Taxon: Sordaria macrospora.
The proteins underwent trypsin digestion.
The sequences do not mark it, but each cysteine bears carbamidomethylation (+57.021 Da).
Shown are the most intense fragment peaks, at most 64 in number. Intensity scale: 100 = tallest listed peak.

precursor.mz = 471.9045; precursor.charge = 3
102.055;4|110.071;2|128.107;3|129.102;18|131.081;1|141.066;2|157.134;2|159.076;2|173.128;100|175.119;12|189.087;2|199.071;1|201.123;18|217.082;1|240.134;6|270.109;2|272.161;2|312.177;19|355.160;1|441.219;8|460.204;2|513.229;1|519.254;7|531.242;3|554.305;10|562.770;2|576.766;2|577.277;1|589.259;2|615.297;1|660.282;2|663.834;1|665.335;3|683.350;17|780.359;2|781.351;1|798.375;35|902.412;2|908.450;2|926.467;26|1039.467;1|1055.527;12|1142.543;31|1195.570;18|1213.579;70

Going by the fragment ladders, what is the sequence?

The precursor at m/z 471.9045, charge 3+, has a neutral mass of 1412.692 Da.

y ions read from the C-terminal end; the starting point is water plus a proton (19.018):
y1 175.119: +156.101 = R
y2 312.177: +137.058 = H
y3 441.219: +129.042 = E
y4 554.305: +113.086 = L/I
y5 683.350: +129.045 = E
y6 798.375: +115.025 = D
y7 926.467: +128.092 = K
y9 1142.543: +216.076 = perhaps D + T, or E + S (order unknown)
y10 1213.579: +71.036 = A
Beyond the last y ion, up to the whole peptide (MH+): 200.12 = perhaps L/I + S, or T + V (order unknown)

The b ladder begins at 1.007 (a proton) and is read from the N-terminus:
b2 201.123: +200.116 = perhaps L/I + S, or T + V (order unknown)
b3 272.161: +71.038 = A

Combined: <gap 200.116>A<gap 216.076>KDELEHR. These steps give only the mass of each gap. L = Leu or Ile.

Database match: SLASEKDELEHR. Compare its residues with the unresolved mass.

The gap of 200.116 is SL, calculated 200.116.
The gap of 216.076 is SE, calculated 216.075.
Whole peptide: calculated 1412.690 Da, measured 1412.692.

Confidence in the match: 0.99
Labelled peaks: y1 at 175.119, y2 at 312.177, y3 at 441.219, y4 at 554.305, y5 at 683.350, y6 at 798.375, y7 at 926.467, y9 at 1142.543, y10 at 1213.579, y11(2+) at 663.834, b2 at 201.123, b3 at 272.161, y5-H2O at 665.335, y6-H2O at 780.359, y6-NH3 at 781.351, y7-H2O at 908.450, y8-H2O(2+) at 519.254, y9-H2O(2+) at 562.770, y10-H2O at 1195.570, a2 at 173.128, int. AS-CO at 131.081, int. AS-H2O at 141.066, int. AS at 159.076, int. SE-CO at 189.087, int. SE-H2O at 199.071, int. SE at 217.082, int. SEKD at 460.204, immonium E at 102.055, immonium H at 110.071